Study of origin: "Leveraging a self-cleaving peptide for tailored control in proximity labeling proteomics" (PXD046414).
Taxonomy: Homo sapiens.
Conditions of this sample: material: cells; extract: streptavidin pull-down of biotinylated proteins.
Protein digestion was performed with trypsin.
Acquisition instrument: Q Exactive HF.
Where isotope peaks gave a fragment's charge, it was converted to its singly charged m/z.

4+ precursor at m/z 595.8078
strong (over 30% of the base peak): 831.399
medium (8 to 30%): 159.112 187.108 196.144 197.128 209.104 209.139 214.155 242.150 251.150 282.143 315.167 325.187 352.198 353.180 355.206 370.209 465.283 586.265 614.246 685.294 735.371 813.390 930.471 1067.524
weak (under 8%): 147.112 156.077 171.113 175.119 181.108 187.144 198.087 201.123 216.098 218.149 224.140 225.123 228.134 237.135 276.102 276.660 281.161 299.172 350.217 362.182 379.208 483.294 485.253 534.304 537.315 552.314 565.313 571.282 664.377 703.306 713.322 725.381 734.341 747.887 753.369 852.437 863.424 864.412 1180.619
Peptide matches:
1) QIGAISQGMSVQLHVPYSEHAK (prob. 99%)
Modifications: none
Chemical formula: C104H166N30O32S
Theoretical neutral mass: 2379.2005 Da
Mass error: +0.7 ppm
Intensity explained: 75%
Cleavages seen: 14 of 21
From protein: Nuclear receptor corepressor 2 (NCOR2, Q9Y618)
Location: 1121-1142
Neutral mass: 2379.202 Da
Order not shown by the fragments: Q1-I2, S6-M9, S10-Q12, S18-E19
Fragment matches: 147.112: y1, 159.112: int. SV-CO, 171.113: int. IG, 181.108: int. HA-CO, 187.108: int. SV, 197.128: int. VP, 198.087: int. SQ-H2O, 201.123: y2-NH3, 209.104: int. HA, 209.139: int. HV-CO, 214.155: a2, 216.098: int. SQ, 218.149: y2, 224.140: b2-H2O, 225.123: b2-NH3, 228.134: int. VQ, 237.135: int. HV, 242.150: b2, 251.150: int. LH, 276.102: int. GMS, 281.161: b3-H2O, 282.143: b3-NH3, 299.172: b3, 315.167: int. SVQ, 350.217: int. LHV, 352.198: b4-H2O, 353.180: b4-NH3, 355.206: y3, 370.209: b4, 379.208: int. QLH, 465.283: b5-H2O, 483.294: b5, 552.314: b6-H2O, 571.282: y5, 685.294: int. PYSEHA, 734.341: y6, 747.887: y13++, 813.390: y7-H2O, 831.399: y7, 930.471: y8, 1067.524: y9, 1180.619: y10